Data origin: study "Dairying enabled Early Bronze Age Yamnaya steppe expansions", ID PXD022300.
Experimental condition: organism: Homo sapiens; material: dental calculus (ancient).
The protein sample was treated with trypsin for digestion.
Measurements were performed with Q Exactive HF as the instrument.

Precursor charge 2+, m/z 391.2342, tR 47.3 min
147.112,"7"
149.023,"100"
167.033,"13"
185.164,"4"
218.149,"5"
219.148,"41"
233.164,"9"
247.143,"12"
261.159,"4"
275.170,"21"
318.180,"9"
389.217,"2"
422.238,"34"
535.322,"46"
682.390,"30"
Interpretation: VFIFGAK (99%)
Modifications: none
Calculated mass: 780.4534 Da
Mass error: +0.6 ppm
Explained intensity: 65%
Cleavages seen: 6 of 6
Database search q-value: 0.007
Measured neutral mass: 780.454 Da
Peak assignments:
m/z 147.11: y1
m/z 218.15: y2
m/z 219.15: a2
m/z 233.16: int FI-CO
m/z 247.14: b2
m/z 261.16: int FI
m/z 275.17: y3
m/z 318.18: int IFG
m/z 389.22: int IFGA
m/z 422.24: y4
m/z 535.32: y5
m/z 682.39: y6